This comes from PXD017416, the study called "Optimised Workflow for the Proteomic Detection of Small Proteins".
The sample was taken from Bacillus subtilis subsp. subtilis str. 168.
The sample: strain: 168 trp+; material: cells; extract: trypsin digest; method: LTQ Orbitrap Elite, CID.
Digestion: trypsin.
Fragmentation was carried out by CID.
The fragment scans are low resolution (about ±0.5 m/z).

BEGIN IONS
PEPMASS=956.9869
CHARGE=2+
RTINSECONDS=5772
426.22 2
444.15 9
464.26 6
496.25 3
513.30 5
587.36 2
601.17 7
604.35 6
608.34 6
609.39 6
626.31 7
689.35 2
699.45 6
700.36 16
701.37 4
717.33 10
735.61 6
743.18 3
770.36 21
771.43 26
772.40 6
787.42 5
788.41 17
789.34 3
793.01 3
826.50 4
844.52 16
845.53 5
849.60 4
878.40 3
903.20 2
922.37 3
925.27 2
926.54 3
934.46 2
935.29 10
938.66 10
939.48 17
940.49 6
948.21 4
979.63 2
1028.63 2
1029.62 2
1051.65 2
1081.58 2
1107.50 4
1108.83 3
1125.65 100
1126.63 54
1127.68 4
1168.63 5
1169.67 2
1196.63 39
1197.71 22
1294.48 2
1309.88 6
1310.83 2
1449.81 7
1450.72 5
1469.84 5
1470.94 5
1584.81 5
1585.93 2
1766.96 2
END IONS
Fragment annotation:
ion	m/z
y11	1125.65
y12	1196.63
b7-NH3	771.43
y12 iso1	1197.71
b7-H2O	770.36
b7	788.41
y9-H2O or b9-NH3	939.48
y8	844.52
y6	700.36
b6	717.33
b9-H2O	938.66
b4	444.15
b14	1449.81
y5	601.17
b6-H2O	699.45
y4	464.26
b5	604.35
y13	1309.88
b7-NH3 iso1	772.40
y14(2+)	735.61
y14 iso1	1470.94
y8 iso1	845.53
y15	1584.81
y14	1469.84
b14 iso1	1450.72
y7	787.42
prec-H2O(2+)	948.21
y11-H2O	1107.50
y8-H2O	826.50
y6 iso1	701.37
y16(2+)	849.60
b7 iso1	789.34
y15(2+)	793.01
b10-H2O	1051.65
y13 iso1	1310.83
b17	1766.96
a6	689.35
b4-H2O	426.22
y10	1028.63
Candidate peptides:
1. (+57.02)-TGIDC(+57.02)LAPALGSVHGPYK, 70%
2. none of these, 30%
Observed mass: 1911.959 Da